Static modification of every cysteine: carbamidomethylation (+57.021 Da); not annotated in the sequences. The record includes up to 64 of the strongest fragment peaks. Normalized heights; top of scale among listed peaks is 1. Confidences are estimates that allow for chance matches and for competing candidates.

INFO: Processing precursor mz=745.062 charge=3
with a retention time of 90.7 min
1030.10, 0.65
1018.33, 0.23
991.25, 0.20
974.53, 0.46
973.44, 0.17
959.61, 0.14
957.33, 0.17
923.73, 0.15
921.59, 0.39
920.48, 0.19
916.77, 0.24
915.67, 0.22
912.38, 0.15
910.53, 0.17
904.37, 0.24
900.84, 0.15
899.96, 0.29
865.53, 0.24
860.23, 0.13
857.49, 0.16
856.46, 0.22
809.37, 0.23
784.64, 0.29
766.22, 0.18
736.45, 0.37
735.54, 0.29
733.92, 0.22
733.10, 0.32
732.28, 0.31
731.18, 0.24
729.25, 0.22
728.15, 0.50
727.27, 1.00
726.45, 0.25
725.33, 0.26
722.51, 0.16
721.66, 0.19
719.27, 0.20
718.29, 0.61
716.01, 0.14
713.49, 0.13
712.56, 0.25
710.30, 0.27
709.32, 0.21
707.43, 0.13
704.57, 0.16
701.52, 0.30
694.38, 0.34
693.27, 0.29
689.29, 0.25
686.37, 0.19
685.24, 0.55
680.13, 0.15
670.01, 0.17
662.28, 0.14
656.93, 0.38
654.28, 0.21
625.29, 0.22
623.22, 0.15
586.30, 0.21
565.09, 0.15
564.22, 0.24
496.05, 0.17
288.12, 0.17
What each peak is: 288.12 -> y2 | 564.22 -> y4 | 693.27 -> y5 | 920.48 -> y7 | 689.29 -> y12++ | 856.46 -> b9 | 721.66 -> b15++ | 899.96 -> b18++ | 1030.10 -> b20++ | 654.28 -> b7-H2O | 725.33 -> b8-H2O | 973.44 -> b19++ or y8-H2O
Top candidate: VTLAEASALTGDIAQVEEFIR, 0.90
Chemical formula: C98H161N25O34 | Explained intensity: 19% | Bond coverage: 8 of 20

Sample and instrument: Cleaved with trypsin. MS/MS fragmentation: CID. MS2 resolution: low (0.5 m/z tolerance).